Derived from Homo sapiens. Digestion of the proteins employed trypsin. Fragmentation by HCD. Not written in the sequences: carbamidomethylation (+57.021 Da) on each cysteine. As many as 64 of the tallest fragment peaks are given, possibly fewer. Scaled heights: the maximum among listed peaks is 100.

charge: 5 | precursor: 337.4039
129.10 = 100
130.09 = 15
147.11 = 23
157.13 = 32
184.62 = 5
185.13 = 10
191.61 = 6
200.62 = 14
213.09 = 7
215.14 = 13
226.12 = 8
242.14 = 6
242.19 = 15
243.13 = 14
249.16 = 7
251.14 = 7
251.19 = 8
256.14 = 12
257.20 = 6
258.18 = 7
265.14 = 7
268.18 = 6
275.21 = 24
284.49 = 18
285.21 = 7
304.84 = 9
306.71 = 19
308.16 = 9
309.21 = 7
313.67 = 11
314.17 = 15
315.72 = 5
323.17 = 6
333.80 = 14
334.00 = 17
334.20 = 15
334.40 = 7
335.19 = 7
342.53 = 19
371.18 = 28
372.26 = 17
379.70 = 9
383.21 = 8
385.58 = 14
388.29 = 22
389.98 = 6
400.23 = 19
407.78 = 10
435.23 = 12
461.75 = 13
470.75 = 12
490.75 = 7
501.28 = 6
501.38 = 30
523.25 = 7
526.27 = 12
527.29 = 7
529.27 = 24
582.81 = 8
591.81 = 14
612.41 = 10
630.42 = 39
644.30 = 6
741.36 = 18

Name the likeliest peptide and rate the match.
RKDEPDKAIELLKK (near certain, 99%)

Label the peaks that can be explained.
mz,ion
147.11,y1
275.21,y2
388.29,y3
501.38,y4
251.19,y4(2+)
630.42,y5
315.72,y5(2+)
372.26,y6(2+)
407.78,y7(2+)
385.58,y10(3+)
285.21,b2
400.23,b3
200.62,b3(2+)
529.27,b4
265.14,b4(2+)
313.67,b5(2+)
741.36,b6
371.18,b6(2+)
435.23,b7(2+)
470.75,b8(2+)
314.17,b8(3+)
527.29,b9(2+)
591.81,b10(2+)
129.10,y1-H2O
130.09,y1-NH3
257.20,y2-H2O
258.18,y2-NH3
612.41,y5-H2O
306.71,y5-H2O(2+)
268.18,b2-NH3
383.21,b3-NH3
191.61,b3-H2O(2+)
256.14,b4-H2O(2+)
461.75,b8-H2O(2+)
582.81,b10-H2O(2+)
501.28,a4
333.80,p-H2O(5+)
334.00,p-NH3(5+)
157.13,internal AI-CO
185.13,internal AI
213.09,internal PD
215.14,internal IE-CO
242.19,internal LK
243.13,internal IE
334.20,p-NH3(5+) 13C
334.40,p-NH3(5+) 13C2

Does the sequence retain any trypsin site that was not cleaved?
4, namely after R1, K2, K7 and K13.

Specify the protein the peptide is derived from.
Interferon-induced protein with tetratricopeptide repeats 2 (IFIT2, P09913), residues 259 to 272.

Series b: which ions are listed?
b2, b3, b4, b5, b6, b7, b8, b9 and b10.

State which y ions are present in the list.
y1, y2, y3, y4, y5, y6, y7 and y10.